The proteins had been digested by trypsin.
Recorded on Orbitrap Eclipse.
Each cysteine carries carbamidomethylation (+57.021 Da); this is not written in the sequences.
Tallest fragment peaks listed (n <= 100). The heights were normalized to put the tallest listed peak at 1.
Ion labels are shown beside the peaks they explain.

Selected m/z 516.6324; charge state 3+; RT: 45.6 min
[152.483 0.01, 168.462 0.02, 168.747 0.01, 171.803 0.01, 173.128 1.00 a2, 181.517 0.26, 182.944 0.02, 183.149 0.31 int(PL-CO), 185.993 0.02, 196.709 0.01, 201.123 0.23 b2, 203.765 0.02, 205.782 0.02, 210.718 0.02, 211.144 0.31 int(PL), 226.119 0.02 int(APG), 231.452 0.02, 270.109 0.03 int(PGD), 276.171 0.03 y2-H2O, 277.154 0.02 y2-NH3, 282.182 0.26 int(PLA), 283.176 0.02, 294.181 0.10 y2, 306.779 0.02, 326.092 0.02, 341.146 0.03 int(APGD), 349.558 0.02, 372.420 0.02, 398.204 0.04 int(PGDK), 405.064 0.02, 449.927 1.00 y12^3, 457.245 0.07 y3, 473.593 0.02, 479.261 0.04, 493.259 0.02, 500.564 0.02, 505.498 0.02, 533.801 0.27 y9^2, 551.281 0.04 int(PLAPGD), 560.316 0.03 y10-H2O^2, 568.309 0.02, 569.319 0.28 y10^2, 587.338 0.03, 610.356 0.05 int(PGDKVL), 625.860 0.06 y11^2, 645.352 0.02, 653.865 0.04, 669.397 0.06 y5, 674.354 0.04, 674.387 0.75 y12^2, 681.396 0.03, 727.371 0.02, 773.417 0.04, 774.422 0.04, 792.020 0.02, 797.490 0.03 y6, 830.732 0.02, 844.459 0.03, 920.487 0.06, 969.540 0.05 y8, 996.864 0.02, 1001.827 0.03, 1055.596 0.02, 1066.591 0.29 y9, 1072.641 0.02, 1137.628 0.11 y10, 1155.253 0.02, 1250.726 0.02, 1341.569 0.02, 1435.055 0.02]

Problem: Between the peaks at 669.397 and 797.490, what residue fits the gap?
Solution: The gap equals 128.093 and corresponds to lysine (K), which has a residue mass of 128.095.

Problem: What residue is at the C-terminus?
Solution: It is lysine (K).

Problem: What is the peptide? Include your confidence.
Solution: TVPLAPGDKVLYFK
Match confidence: confident, 99%
Competing matches: none found